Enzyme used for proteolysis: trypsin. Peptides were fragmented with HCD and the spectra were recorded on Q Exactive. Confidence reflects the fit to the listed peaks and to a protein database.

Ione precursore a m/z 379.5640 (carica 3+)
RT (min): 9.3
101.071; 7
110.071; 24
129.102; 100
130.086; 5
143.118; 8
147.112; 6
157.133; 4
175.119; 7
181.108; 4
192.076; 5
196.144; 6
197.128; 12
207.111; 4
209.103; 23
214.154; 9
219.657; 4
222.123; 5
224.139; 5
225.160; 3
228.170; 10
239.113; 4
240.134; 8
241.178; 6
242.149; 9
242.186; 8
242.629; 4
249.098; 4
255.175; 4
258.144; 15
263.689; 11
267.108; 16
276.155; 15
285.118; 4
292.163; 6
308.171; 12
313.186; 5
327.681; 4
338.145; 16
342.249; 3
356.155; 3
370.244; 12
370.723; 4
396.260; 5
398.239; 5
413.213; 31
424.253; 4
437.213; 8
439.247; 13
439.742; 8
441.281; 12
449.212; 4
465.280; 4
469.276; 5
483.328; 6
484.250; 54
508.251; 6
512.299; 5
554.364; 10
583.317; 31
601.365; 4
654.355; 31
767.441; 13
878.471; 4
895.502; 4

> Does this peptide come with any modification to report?
The answer is no.

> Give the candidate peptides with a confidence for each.
LKQLAVAHEK
Probability: 0.99
Competing matches: none found

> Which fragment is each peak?
101.071 (Imm-Q); 110.071 (Imm-H); 129.102 (y1-H2O); 130.086 (y1-NH3); 147.112 (y1); 181.108 (int. AH-CO); 207.111 (y3 2+); 209.103 (int. AH); 214.154 (int. QL-CO); 225.160 (b2-NH3); 239.113 (int. HE-CO); 242.149 (int. QL); 242.186 (b2); 242.629 (y4 2+); 249.098 (int. HE-H2O); 258.144 (y2-H2O); 267.108 (int. HE); 276.155 (y2); 292.163 (y5 2+); 308.171 (int. VAH); 313.186 (int. QLA); 327.681 (y6 2+); 338.145 (int. AHE); 342.249 (a3); 370.244 (b3); 413.213 (y3); 437.213 (int. VAHE); 439.247 (y8-H2O 2+); 439.742 (y8-NH3 2+); 441.281 (int. KQLA); 483.328 (b4); 484.250 (y4); 512.299 (y9 2+); 554.364 (b5); 583.317 (y5); 654.355 (y6); 767.441 (y7); 878.471 (y8-NH3); 895.502 (y8)

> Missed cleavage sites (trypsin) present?
Cleavage was missed after K2, for a total of 1.

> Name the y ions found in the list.
y1, y2, y3, y4, y5, y6, y7, y8 and y9.

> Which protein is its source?
Electron transfer flavoprotein-ubiquinone oxidoreductase, mitochondrial (ETFDH, Q16134), residues 87 to 96.